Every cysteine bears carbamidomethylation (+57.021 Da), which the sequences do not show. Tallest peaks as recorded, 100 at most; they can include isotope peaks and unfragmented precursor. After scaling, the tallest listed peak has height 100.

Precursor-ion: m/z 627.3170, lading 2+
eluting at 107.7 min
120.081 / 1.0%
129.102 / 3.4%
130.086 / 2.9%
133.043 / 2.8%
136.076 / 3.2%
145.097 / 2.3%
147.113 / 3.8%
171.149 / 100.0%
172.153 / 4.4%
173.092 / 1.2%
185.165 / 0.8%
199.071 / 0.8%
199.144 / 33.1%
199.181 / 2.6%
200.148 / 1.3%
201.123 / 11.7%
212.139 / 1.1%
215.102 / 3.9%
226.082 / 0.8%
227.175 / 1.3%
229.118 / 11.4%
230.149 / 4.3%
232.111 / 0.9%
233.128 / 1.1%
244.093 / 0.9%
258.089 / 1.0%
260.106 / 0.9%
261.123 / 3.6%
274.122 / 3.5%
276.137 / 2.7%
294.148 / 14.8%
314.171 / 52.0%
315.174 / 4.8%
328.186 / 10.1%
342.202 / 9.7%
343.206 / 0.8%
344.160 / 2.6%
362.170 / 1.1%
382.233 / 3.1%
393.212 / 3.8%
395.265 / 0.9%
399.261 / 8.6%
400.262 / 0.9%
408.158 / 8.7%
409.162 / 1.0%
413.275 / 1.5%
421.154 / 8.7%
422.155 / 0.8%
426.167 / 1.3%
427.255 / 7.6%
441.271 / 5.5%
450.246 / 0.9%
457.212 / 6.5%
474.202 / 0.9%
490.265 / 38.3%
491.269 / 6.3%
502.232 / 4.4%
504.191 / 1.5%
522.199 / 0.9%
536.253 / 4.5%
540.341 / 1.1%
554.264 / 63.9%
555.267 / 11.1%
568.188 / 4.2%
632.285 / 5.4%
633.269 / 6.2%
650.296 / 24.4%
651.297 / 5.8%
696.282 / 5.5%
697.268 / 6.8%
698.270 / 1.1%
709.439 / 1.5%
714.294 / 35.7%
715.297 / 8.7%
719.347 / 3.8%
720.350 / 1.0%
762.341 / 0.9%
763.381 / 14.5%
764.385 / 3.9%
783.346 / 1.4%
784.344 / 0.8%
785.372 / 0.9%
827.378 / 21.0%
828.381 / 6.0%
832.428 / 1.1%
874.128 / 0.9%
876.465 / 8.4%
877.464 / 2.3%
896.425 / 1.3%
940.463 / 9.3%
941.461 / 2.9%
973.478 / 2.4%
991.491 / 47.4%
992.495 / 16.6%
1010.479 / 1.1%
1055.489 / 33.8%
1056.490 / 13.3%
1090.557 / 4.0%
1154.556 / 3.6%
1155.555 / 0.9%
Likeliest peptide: VVDLLCPYM(+15.99)K (prob. 0.99)
Mods: oxidation on M9
Elemental formula: C56H92N12O16S2
Calculated mass: 1252.6196 Da
Mass error: -0.1 ppm
Explained intensity: 93%
Backbone bonds with an ion: 9 of 9
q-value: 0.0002
From protein: ATP synthase subunit beta (atpD, B9L7Y7)
Precursor neutral mass: 1252.619 Da
Order taken from the database: none
Assigned peaks: 147.113 = y1; 294.148 = y2; 457.212 = y3; 554.264 = y4; 714.294 = y5; 827.378 = y6; 940.463 = y7; 1055.489 = y8; 1154.556 = y9; 199.144 = b2; 314.171 = b3; 427.255 = b4; 540.341 = b5; 129.102 = y1-H2O; 130.086 = y1-NH3; 230.149 = y2-CH4SO; 276.137 = y2-H2O; 393.212 = y3-CH4SO; 490.265 = y4-CH4SO; 536.253 = y4-H2O; 650.296 = y5-CH4SO; 697.268 = y5-NH3; 763.381 = y6-CH4SO; 876.465 = y7-CH4SO; 991.491 = y8-CH4SO; 1090.557 = y9-CH4SO; 171.149 = a2; 399.261 = a4; 199.181 = internal LL-CO; 201.123 = internal DL-CO; 215.102 = internal VD; 227.175 = internal LL; 229.118 = internal DL; 233.128 = internal PY-CO; 258.089 = internal CP; 261.123 = internal PY; 274.122 = internal LC; 328.186 = internal VDL; 342.202 = internal DLL; 408.158 = internal PYM(+15.99); 421.154 = internal CPY; 441.271 = internal VDLL; 502.232 = internal DLLC; 568.188 = internal CPYM(+15.99); 133.043 = C(cam) immonium; 136.076 = Y immonium; 172.153 = a2 iso1; 200.148 = b2 iso1; 315.174 = b3 iso1; 343.206 = internal DLL iso1; 400.262 = a4 iso1; 409.162 = internal PYM(+15.99) iso1; 422.155 = internal CPY iso1; 491.269 = y4-CH4SO iso1; 555.267 = y4 iso1; 651.297 = y5-CH4SO iso1; 698.270 = y5-NH3 iso1; 715.297 = y5 iso1; 764.385 = y6-CH4SO iso1; 828.381 = y6 iso1; 877.464 = y7-CH4SO iso1; 941.461 = y7 iso1; 992.495 = y8-CH4SO iso1; 1056.490 = y8 iso1; 1155.555 = y9 iso1

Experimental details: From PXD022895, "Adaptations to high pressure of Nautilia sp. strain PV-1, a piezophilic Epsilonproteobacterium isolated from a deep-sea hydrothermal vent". The sample analysed here came from Nautilia sp. PV-1. Sample conditions: strain: PV-1; material: cells; genome: NZ_CP026530. Protease used: trypsin. Recorded on Q Exactive HF.